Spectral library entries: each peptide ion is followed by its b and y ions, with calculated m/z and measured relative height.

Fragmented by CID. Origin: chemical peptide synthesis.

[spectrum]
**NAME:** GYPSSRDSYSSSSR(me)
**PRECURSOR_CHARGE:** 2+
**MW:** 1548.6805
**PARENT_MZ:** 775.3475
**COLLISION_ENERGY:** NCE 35
[276.167, 7] y(2); [363.199, 9] y(3); [394.183, 2] y(7)^2; [425.688, 1] b(8)^2; [450.231, 7] y(4)
[507.220, 2] b(9)^2; [529.747, 2] y(9)^2; [537.263, 17] y(5); [573.263, 7] y(10)^2; [616.779, 3] y(11)^2
[637.768, 2] b(12)^2; [648.310, 26] b(6); [665.305, 49] y(12)^2; [681.284, 8] b(13)^2; [700.326, 31] y(6)
[746.837, 3] y(13)^2; [763.337, 87] b(7); [787.358, 100] y(7); [850.369, 3] b(8); [902.385, 40] y(8)
[1013.432, 9] b(9); [1100.464, 11] b(10); [1187.496, 4] b(11); [1274.528, 9] b(12); [1329.603, 1] y(12)
[1361.560, 28] b(13)

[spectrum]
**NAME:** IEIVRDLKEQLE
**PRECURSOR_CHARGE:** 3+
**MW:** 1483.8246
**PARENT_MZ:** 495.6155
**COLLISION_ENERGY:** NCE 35
[148.060, 2] y(1); [243.134, 17] b(2); [261.145, 2] y(2); [356.218, 4] b(3); [363.711, 6] b(6)^2
[380.216, 3] y(6)^2; [389.203, 1] y(3); [420.253, 3] b(7)^2; [437.729, 14] y(7)^2; [455.286, 2] b(4)
[484.300, 6] b(8)^2; [515.780, 3] y(8)^2; [548.822, 4] b(9)^2; [565.314, 15] y(9)^2; [611.388, 3] b(5)
[612.851, 23] b(10)^2; [621.856, 100] y(10)^2; [646.341, 3] y(5); [669.393, 21] b(11)^2; [686.378, 56] y(11)^2
[726.414, 2] b(6); [759.425, 2] y(6); [839.499, 6] b(7)

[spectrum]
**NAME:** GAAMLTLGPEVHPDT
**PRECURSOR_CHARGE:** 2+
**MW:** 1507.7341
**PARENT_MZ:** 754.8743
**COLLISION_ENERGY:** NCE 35
[331.143, 1] b(4); [332.145, 3] y(3); [444.228, 5] b(5); [469.204, 8] y(4); [482.740, 1] y(9)^2
[545.275, 8] b(6); [568.273, 3] y(5); [589.806, 2] y(11)^2; [637.832, 3] b(13)^2; [655.326, 5] y(12)^2
[658.359, 28] b(7); [690.845, 4] y(13)^2; [695.345, 20] b(14)^2; [697.315, 21] y(6); [715.381, 19] b(8)
[726.364, 7] y(14)^2; [794.368, 45] y(7); [851.389, 100] y(8); [941.476, 2] b(10); [964.473, 19] y(9)
[1040.544, 8] b(11); [1065.521, 24] y(10); [1177.603, 3] b(12); [1178.605, 8] y(11)

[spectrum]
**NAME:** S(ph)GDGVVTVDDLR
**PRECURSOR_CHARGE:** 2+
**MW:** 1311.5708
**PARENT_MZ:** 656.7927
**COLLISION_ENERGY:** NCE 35
[225.027, 2] b(2); [288.203, 6] y(2); [340.054, 5] b(3); [359.690, 1] y(6)^2; [397.076, 8] b(4)
[403.230, 5] y(3); [409.224, 2] y(7)^2; [458.759, 100] y(8)^2; [487.269, 4] y(9)^2; [496.144, 26] b(5)
[518.257, 20] y(4); [544.783, 3] y(10)^2; [573.293, 5] y(11)^2; [595.212, 12] b(6); [617.325, 11] y(5)
[696.260, 3] b(7); [718.373, 53] y(6); [795.328, 3] b(8); [817.441, 67] y(7); [910.355, 2] b(9)
[916.510, 3] y(8); [973.531, 7] y(9); [1025.382, 3] b(10); [1138.466, 3] b(11)

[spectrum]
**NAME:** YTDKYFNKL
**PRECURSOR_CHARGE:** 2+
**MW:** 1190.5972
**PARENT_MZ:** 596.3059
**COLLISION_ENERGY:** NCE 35
[260.197, 24] y(2); [261.158, 4] y(4)^2; [265.118, 42] b(2); [374.240, 18] y(3); [380.145, 18] b(3)
[406.737, 13] y(6)^2; [464.250, 31] y(7)^2; [466.711, 4] b(7)^2; [508.240, 40] b(4); [514.774, 56] y(8)^2
[521.308, 100] y(4); [530.759, 89] b(8)^2; [671.304, 40] b(5); [684.372, 75] y(5); [812.466, 45] y(6)
[818.372, 49] b(6); [927.493, 84] y(7); [932.415, 73] b(7); [1028.541, 15] y(8); [1060.510, 13] b(8)

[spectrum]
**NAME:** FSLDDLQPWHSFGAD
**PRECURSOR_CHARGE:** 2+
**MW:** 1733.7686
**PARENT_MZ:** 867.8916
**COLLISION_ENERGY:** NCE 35
[463.219, 3] b(4); [496.204, 1] y(5); [578.246, 4] b(5); [633.263, 6] y(6); [636.786, 1] y(11)^2
[663.809, 2] b(11)^2; [691.330, 6] b(6); [737.344, 4] b(12)^2; [750.841, 5] y(13)^2; [765.854, 7] b(13)^2
[794.357, 1] y(14)^2; [801.373, 42] b(14)^2; [819.388, 34] b(7); [916.441, 100] b(8); [1044.453, 7] y(9)
[1102.520, 2] b(9); [1157.537, 6] y(10); [1239.579, 4] b(10); [1272.564, 4] y(11); [1326.611, 2] b(11)
[1387.591, 3] y(12); [1473.680, 5] b(12)

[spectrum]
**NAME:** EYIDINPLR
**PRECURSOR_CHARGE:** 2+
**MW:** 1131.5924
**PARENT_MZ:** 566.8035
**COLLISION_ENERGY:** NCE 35
[175.119, 2] y(1); [288.203, 2] y(2); [293.113, 8] b(2); [385.256, 63] y(3); [406.197, 5] b(3)
[420.751, 16] y(7)^2; [499.299, 100] y(4); [502.282, 1] y(8)^2; [521.224, 4] b(4); [612.383, 17] y(5)
[634.308, 8] b(5); [727.410, 46] y(6); [748.351, 4] b(6); [840.494, 20] y(7)

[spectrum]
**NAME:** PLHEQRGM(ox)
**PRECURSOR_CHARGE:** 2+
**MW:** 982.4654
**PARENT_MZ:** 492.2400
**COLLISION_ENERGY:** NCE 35
[166.053, 4] y(1); [211.144, 3] b(2); [223.075, 1] y(2); [348.203, 7] b(3); [379.176, 3] y(3)
[381.206, 2] b(6)^2; [387.172, 100] y(6)^2; [409.717, 3] b(7)^2; [443.714, 13] y(7)^2; [477.246, 8] b(4)
[507.234, 12] y(4); [636.277, 20] y(5); [773.336, 14] y(6); [818.427, 6] b(7)

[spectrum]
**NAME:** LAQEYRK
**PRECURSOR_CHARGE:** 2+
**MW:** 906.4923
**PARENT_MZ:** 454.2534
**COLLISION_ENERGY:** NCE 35
[147.113, 6] y(1); [185.128, 29] b(2); [303.214, 5] y(2); [313.187, 11] b(3); [362.193, 77] y(5)^2
[381.201, 3] b(6)^2; [397.711, 100] y(6)^2; [442.230, 16] b(4); [466.277, 35] y(3); [595.320, 72] y(4)
[605.293, 1] b(5); [723.378, 82] y(5); [761.394, 20] b(6); [794.416, 11] y(6)

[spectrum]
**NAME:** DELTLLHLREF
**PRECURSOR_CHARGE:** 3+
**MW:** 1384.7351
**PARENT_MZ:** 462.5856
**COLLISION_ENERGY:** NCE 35
[245.077, 14] b(2); [351.190, 2] y(5)^2; [358.161, 2] b(3); [407.732, 4] y(6)^2; [451.230, 9] y(3)
[514.798, 37] y(8)^2; [571.340, 100] y(9)^2

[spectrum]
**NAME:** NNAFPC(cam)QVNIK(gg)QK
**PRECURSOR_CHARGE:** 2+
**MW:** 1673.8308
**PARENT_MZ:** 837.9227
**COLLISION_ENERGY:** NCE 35
[300.130, 24] b(3); [447.199, 13] b(4); [486.285, 1] y(7)^2; [517.309, 10] y(3); [544.251, 2] b(5)
[566.301, 1] y(8)^2; [614.827, 34] y(9)^2; [630.393, 4] y(4); [688.361, 20] y(10)^2; [704.282, 4] b(6)
[723.880, 15] y(11)^2; [744.436, 15] y(5); [764.870, 4] b(12)^2; [780.901, 11] y(12)^2; [843.505, 2] y(6)
[931.409, 3] b(8); [971.563, 5] y(7); [1045.452, 2] b(9); [1131.594, 2] y(8); [1158.536, 4] b(10)
[1228.647, 100] y(9); [1375.715, 8] y(10); [1400.674, 2] b(11); [1528.733, 2] b(12)

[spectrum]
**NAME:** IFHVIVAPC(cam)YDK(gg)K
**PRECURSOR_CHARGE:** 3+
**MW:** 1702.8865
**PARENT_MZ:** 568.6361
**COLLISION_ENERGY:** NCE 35
[261.160, 1] b(2); [334.174, 1] y(4)^2; [389.251, 2] y(2); [390.742, 2] b(7)^2; [398.219, 1] b(3)
[439.268, 3] b(8)^2; [462.716, 100] y(6)^2; [497.287, 2] b(4); [498.234, 11] y(7)^2; [504.278, 4] y(3)
[519.284, 5] b(9)^2; [547.769, 3] y(8)^2; [600.815, 2] b(10)^2; [604.311, 1] y(9)^2; [610.371, 3] b(5)
[653.845, 2] y(10)^2; [667.341, 13] y(4); [709.440, 6] b(6); [722.374, 4] y(11)^2; [779.398, 2] b(12)^2
[780.477, 30] b(7); [795.909, 5] y(12)^2; [827.372, 2] y(5); [924.424, 5] y(6)